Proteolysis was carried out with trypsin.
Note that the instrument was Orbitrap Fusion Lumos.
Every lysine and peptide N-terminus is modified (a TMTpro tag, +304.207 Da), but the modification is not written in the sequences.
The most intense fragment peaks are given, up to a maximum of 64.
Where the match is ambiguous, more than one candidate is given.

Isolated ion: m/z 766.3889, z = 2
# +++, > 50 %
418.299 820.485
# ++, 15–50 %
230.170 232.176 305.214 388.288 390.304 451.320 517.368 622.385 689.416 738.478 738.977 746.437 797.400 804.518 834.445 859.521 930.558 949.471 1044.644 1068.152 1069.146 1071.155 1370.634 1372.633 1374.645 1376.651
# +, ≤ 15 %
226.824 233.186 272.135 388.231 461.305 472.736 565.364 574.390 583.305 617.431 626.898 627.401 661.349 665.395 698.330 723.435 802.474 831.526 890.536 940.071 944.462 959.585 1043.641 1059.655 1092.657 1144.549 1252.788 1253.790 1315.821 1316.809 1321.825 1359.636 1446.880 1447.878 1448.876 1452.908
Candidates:
- YDDVFAEVNR	90%
PTMs: only the fixed ones
Elemental formula: C62[13C]7H103N15[15N]2O22
Calculated monoisotopic mass: 1530.7639 Da
Error: -0.4 ppm
Matched intensity: 14%
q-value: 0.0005
Fragment annotation: 388.231 (y3 +VNR), 834.445 (y7), 949.471 (y8 +D), 583.305 (b2 +YD), 698.330 (b3 +D), 797.400 (b4 +V), 944.462 (b5 +F), 1144.549 (b7 +AE), 272.135 (y2-NH3), 305.214 (cleaved tag)
Apparently also in the isolation window: IVGDGIAIKPTGNK, charge 3, m/z 765.81; its peaks: 451.320 (y1), 517.368 (b2), 565.364 (y2), 574.390 (b3), 622.385 (y3), 689.416 (b4), 723.435 (y4), 746.437 (b5), 820.485 (y5), 859.521 (b6), 930.558 (b7), 1043.641 (b8), 1252.788 (y6)